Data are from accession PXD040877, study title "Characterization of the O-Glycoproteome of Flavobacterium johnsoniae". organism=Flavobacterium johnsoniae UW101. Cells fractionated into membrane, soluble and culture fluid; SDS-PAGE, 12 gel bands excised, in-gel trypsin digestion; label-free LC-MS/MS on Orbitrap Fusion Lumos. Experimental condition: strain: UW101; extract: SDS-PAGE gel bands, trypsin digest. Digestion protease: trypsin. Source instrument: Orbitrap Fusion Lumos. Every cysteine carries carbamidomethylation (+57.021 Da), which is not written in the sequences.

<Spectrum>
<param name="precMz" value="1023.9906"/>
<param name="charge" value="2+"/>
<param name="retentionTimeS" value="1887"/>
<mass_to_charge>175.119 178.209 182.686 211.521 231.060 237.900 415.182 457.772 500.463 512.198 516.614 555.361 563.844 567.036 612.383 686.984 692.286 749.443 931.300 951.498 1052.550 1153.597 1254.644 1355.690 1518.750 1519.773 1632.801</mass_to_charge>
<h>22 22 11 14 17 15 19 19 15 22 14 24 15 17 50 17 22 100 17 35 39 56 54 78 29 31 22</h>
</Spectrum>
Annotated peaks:
749.443 y7
1355.690 y13
1153.597 y11
1254.644 y12
612.383 y6
1052.550 y10
951.498 y9
1518.750 y14
555.361 y5
175.119 y1
1632.801 y15
512.198 b5-NH3
692.286 b6
415.182 b4
231.060 b2
Likeliest peptide: N(deam)DIANYTTTTSDHGPVIAR (confidence 0.98)
Molecular formula: C86H135N25O33
Protein: Endonuclease/exonuclease/phosphatase (Fjoh_0074, A5FNW0)
Position in protein: 1013-1031